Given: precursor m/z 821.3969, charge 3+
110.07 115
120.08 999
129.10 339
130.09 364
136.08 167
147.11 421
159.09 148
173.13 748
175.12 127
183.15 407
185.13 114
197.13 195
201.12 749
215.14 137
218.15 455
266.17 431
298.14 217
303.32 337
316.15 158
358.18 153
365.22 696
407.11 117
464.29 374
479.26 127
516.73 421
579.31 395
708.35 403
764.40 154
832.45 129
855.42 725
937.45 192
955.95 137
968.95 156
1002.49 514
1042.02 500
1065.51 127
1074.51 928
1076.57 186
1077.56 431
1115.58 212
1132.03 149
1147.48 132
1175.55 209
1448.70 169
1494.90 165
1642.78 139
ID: ISDPIM[+15.9949]FGHGFEIFFEDVFAK
Reliability: very high, 99%
PTMs: oxidation on M6 | Calculated mass: 2461.1664 Da | Error: +1.0 ppm | Bond coverage: 14 of 20 | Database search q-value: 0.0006
Matched peaks: 110.07 (H immonium), 120.08 (F immonium), 129.10 (y1-H2O), 130.09 (y1-NH3), 147.11 (y1), 173.13 (a2), 201.12 (b2), 218.15 (y2), 298.14 (b3-H2O), 316.15 (b3), 358.18 (int PIM[+15.9949]), 365.22 (y3), 464.29 (y4), 579.31 (y5), 708.35 (y6), 855.42 (y7), 968.95 (y16++), 1002.49 (y8), 1065.51 (y18-NH3++), 1115.58 (y9), 1448.70 (y12), 1642.78 (y14)

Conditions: Conditions of this sample: organism: microbial mat metagenome (Epsilon- and Gammaproteobacteria); material: filamentous microbial biofilm; setting: shallow-water marine gas vent, about 3 m depth; extract: total protein, Laemmli buffer and urea, in-gel trypsin digest; method: label-free nanoLC-MS/MS, C18, Q Exactive HF, data-dependent acquisition. Digestion: trypsin.